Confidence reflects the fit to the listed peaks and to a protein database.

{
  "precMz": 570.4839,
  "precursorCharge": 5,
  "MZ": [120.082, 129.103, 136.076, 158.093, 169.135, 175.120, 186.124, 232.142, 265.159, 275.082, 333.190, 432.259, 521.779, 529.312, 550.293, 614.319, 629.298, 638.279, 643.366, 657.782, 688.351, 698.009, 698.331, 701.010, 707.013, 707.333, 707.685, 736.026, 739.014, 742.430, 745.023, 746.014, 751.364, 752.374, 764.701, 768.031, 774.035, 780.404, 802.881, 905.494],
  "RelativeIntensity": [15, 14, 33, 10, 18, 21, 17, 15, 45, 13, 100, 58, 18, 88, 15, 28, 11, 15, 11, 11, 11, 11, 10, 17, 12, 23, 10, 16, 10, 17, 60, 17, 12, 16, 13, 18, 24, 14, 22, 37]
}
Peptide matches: {"RPFELVYHGQFDDSRPSSNSPVTGR": "99%"}
Mods: none
Elemental formula: C124H186N38O40
Monoisotopic mass: 2847.3689 Da
Explained intensity: 68%
Cleavages seen: 14 of 24
Neutral mass: 2847.383 Da
Explained peaks: immonium F 120.082; immonium Y 136.076; y(1)-NH3 158.093; y(1) 175.120; y(2) 232.142; y(5)++ 265.159; y(3) 333.190; y(4) 432.259; b(8)++ 521.779; y(5) 529.312; b(9)++ 550.293; b(10)++ 614.319; b(5) 643.366; b(18)+++ 707.013; b(6) 742.430; b(19)+++ 745.023; b(20)+++ 774.035; b(13)++ 802.881; b(7) 905.494

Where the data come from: The origin of the sample is Arabidopsis thaliana. Proteolysis was carried out with trypsin. The instrument used was Q Exactive.